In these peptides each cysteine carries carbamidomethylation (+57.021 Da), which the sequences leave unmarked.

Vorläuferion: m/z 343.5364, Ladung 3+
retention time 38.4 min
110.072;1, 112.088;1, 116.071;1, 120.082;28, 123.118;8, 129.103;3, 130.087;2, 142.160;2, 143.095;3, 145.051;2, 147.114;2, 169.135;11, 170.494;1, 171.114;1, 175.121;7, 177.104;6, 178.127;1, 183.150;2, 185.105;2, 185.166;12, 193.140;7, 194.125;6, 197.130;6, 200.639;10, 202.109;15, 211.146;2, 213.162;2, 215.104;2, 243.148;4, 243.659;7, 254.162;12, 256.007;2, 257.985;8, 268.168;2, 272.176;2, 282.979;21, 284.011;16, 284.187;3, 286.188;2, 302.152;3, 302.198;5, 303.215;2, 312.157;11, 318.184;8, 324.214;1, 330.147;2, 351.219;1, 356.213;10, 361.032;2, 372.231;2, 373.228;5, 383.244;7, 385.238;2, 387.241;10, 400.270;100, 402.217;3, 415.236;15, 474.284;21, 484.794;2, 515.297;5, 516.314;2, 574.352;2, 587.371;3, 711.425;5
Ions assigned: 147.114 y1, 303.215 y2, 400.270 y3, 200.639 y3 2+, 515.297 y4, 711.425 y6, 356.213 y6 2+, 171.114 b2, 318.184 b3, 415.236 b4, 129.103 y1-H2O, 130.087 y1-NH3, 286.188 y2-NH3, 383.244 y3-NH3, 387.241 a4, 169.135 int. PV-CO, 197.130 int. PV, 215.104 int. VD, 254.162 int. PR, 302.152 int. GFP, 312.157 int. PVD, 112.088 imm R-NH3, 120.082 imm F
ID: LGFPVDPRK
Match confidence: very strong
Runners-up: none found
Mods: none; Matched intensity: 57%; Bonds covered: 7 of 8; Protein match: BTB/POZ domain-containing protein KCTD3 (KCTD3, Q9Y597); Location: 178-186; Protein's organism: Homo sapiens; Observed mass: 1027.587 Da

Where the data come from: The sample was obtained from Homo sapiens. The digest was prepared with trypsin. The peptide ions were fragmented by HCD.